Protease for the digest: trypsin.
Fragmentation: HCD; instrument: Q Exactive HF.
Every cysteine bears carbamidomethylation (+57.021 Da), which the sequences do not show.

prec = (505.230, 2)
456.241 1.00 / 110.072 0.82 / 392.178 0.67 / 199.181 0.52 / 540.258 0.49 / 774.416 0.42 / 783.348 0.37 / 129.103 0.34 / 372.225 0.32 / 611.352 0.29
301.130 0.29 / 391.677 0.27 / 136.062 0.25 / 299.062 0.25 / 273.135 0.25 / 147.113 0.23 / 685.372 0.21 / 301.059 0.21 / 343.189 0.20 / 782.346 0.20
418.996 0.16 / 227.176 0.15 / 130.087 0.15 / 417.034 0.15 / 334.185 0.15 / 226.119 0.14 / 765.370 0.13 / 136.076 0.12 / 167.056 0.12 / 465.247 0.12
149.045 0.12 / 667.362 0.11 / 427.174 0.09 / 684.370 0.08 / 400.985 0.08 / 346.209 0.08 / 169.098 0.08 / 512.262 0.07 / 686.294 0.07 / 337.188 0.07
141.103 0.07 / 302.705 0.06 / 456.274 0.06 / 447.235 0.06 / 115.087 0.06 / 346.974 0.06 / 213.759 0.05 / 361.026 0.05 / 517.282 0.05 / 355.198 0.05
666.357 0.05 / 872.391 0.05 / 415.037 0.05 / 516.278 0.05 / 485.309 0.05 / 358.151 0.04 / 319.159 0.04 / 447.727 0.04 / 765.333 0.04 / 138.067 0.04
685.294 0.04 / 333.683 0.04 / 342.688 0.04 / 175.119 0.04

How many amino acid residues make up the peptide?
It has 8 residues.

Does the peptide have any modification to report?
Yes, it bears phosphorylation on S4.

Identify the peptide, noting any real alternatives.
- HYGS[Phospho]LPQK	confident, 99%

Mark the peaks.
imm H 110.07
y1-H2O 129.10
y1-NH3 130.09
imm Y 136.08
y1 147.11
int(PQ) 226.12
a2 273.14
b2 301.13
b6-H3PO4²⁺ 319.16
y3-NH3 355.20
b3 358.15
y3 372.23
b4-H3PO4 427.17
prec-H3PO4²⁺ 456.24
y4 485.31
b5-H3PO4 540.26
y6-H3PO4 611.35
b7-H3PO4 765.37
y7-H3PO4 774.42
y7 872.39

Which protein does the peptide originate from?
Myelin basic protein (MBP, P02686), residues 202 to 209.

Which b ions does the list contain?
b2 and b3.